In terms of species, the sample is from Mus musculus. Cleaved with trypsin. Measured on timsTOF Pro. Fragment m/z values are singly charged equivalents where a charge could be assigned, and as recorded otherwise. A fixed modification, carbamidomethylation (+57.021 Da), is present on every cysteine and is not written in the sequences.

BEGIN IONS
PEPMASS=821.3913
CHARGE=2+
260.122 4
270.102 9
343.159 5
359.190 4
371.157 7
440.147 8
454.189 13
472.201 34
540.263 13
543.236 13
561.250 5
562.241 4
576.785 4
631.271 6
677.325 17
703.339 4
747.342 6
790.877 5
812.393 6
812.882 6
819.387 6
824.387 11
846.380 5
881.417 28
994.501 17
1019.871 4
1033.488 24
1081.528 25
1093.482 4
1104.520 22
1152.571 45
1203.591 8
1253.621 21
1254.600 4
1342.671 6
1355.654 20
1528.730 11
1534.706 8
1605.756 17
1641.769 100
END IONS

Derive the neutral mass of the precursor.
(m/z − 1.00728) × 2 = 1640.768 Da.

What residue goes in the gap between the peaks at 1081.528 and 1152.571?
Measured gap 71.043 versus residue mass 71.037: a match to alanine (A).

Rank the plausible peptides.
1. [Acetyl]-ASSTTASLGFHYETK (confidence 99%)

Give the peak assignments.
260.122 is a3 | 359.190 is y3-H2O | 371.157 is b4-H2O | 472.201 is b5-H2O | 540.263 is y4 | 543.236 is b6-H2O | 561.250 is b6 | 576.785 is y10^2+ | 677.325 is y5 | 812.393 is p-H2O^2+ | 812.882 is p-NH3^2+ | 824.387 is y6 | 881.417 is y7 | 994.501 is y8 | 1081.528 is y9 | 1152.571 is y10 | 1253.621 is y11 | 1528.730 is y14 | 1641.769 is p

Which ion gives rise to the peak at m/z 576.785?
The peak at m/z 576.785 is y10^2+: the last 10 residues (ASLGFHYETK), charge 2+.

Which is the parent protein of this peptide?
Bcl-2-like protein 13 (Bcl2l13, P59017), residues 2 to 16.

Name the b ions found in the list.
b6.

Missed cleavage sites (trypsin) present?
No missed cleavages.